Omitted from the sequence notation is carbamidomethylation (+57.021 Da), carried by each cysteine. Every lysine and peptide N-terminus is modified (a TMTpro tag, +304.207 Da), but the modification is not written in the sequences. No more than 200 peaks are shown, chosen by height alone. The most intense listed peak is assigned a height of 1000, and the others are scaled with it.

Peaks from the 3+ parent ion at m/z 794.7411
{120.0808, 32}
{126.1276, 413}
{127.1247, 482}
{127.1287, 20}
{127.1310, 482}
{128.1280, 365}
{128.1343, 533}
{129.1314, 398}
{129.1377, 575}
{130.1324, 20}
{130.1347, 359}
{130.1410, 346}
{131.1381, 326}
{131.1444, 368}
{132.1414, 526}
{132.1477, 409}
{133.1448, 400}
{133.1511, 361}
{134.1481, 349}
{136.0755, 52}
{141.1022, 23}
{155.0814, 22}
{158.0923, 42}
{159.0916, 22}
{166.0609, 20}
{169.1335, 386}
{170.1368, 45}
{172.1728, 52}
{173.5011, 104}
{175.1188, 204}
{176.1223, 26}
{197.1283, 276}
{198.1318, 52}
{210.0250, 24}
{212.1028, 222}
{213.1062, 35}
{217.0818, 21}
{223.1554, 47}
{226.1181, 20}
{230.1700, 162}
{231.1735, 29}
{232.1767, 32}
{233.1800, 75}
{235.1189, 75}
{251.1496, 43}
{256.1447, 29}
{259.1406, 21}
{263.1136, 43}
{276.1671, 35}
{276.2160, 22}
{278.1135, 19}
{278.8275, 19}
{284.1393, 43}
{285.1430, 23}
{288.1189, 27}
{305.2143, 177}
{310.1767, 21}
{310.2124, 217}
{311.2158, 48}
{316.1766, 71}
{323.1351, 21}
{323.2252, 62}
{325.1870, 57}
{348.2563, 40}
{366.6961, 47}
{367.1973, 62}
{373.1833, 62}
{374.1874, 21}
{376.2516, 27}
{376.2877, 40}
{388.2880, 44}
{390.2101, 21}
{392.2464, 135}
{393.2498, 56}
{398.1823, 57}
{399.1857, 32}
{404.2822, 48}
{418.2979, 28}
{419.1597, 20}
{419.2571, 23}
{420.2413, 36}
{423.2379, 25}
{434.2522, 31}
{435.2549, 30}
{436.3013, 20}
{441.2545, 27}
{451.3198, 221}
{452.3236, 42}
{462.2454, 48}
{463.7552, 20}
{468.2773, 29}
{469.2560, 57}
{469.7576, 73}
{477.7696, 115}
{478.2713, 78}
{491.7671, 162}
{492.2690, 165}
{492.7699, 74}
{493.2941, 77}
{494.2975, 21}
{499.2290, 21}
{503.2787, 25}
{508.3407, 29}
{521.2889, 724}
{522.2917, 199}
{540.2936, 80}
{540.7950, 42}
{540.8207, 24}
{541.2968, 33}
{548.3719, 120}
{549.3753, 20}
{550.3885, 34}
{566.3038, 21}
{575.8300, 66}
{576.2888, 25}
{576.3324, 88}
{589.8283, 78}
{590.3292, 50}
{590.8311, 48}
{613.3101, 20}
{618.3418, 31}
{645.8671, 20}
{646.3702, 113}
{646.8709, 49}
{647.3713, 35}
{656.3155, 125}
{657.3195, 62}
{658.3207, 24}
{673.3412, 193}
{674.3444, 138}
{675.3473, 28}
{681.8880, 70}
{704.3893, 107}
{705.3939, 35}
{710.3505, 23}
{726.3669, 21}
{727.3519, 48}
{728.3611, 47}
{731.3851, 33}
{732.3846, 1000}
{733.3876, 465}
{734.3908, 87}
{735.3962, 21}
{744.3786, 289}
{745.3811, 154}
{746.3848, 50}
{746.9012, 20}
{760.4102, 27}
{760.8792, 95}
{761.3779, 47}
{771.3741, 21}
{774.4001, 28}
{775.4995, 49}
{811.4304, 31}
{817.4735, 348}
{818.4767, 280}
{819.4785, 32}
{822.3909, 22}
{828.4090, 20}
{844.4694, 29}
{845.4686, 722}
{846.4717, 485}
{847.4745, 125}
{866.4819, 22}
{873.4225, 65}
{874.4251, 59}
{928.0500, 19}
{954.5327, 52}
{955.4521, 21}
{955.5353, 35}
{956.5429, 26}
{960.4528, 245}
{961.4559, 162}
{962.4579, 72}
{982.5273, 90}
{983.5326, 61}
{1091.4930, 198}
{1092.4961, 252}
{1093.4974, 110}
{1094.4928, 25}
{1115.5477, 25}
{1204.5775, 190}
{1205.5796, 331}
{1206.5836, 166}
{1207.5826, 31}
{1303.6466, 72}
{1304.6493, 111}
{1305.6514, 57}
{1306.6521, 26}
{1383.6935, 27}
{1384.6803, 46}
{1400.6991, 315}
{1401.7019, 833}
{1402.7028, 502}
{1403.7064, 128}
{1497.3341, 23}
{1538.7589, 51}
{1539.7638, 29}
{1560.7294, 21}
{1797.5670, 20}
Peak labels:
175.1188,y1 +R
276.1671,y2 +T
390.2101,y3 +N
576.2888,y4 +W
673.3412,y5 +P
744.3786,y6 +A
873.4225,y7 +E
960.4528,y8 +S
1091.4930,y9 +M
1204.5775,y10 +L
1303.6466,y11 +V
1400.6991,y12 +P
392.2464,b1 +S
521.2889,b2 +E
618.3418,b3 +P
732.3846,b4 +N
845.4686,b5 +L
982.5273,b6 +H
491.7671,b6^2
540.2936,b7^2 +P
589.8283,b8^2 +V
646.3702,b9^2 +L
158.0923,y1-NH3
259.1406,y2-NH3
373.1833,y3-NH3
656.3155,y5-NH3
726.3669,y6-H2O
727.3519,y6-NH3
503.2787,b2-H2O
493.2941,a2
704.3893,a4
817.4735,a5
954.5327,a6
169.1335,internal PV-CO
197.1283,internal PV
212.1028,internal PN
217.0818,internal SE
223.1554,internal LH-CO
235.1189,internal HP
251.1496,internal LH
256.1447,internal PW-CO
284.1393,internal PW
288.1189,internal SEA
310.2124,internal PVL
325.1870,internal PNL
398.1823,internal PWN
419.1597,internal MSEA
441.2545,internal PVLM
462.2454,internal PNLH
499.2290,internal PWNT
159.0916,W immonium
305.2143,whole tag
126.1276,reporter
127.1247,reporter
127.1287,reporter
127.1310,reporter
128.1280,reporter
128.1343,reporter
129.1314,reporter
129.1377,reporter
130.1324,reporter
130.1347,reporter
130.1410,reporter
131.1381,reporter
131.1444,reporter
132.1414,reporter
132.1477,reporter
133.1448,reporter
133.1511,reporter
134.1481,reporter
170.1368,internal PV-CO 13C
176.1223,y1 13C
198.1318,internal PV 13C
213.1062,internal PN 13C
311.2158,internal PVL 13C
374.1874,y3-NH3 13C
393.2498,b1 13C
399.1857,internal PWN 13C
492.2690,b6^2 13C
492.7699,b6^2 13C2
494.2975,a2 13C
522.2917,b2 13C
540.7950,b7^2 13C
541.2968,b7^2 13C2
590.3292,b8^2 13C
590.8311,b8^2 13C2
646.8709,b9^2 13C
647.3713,b9^2 13C2
657.3195,y5-NH3 13C
658.3207,y5-NH3 13C2
674.3444,y5 13C
675.3473,y5 13C2
705.3939,a4 13C
733.3876,b4 13C
734.3908,b4 13C2
735.3962,b4 13C3
745.3811,y6 13C
746.3848,y6 13C2
818.4767,a5 13C
819.4785,a5 13C2
846.4717,b5 13C
847.4745,b5 13C2
874.4251,y7 13C
955.5353,a6 13C
956.5429,a6 13C2
961.4559,y8 13C
962.4579,y8 13C2
983.5326,b6 13C
1092.4961,y9 13C
1093.4974,y9 13C2
1094.4928,y9 13C3
1304.6493,y11 13C
1305.6514,y11 13C2
1306.6521,y11 13C3
Matches: {"SEPNLHPVLMSEAPWNTR": "confident"}
Modifications: only the fixed ones
Precursor error: -4.5 ppm
Share of listed intensity explained: 77%
Bond coverage: 17 of 17
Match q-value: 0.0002
Protein: Actin-like protein 6B (Actl6b, P86173)
Measured neutral mass: 2381.201 Da
Residues the ladder does not order: none

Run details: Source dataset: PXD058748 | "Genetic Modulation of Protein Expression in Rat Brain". Origin (species): Rattus norvegicus. Experimental condition: material: whole brain. Digestion: trypsin. Peptides were fragmented with HCD and the spectra were recorded on Orbitrap Fusion.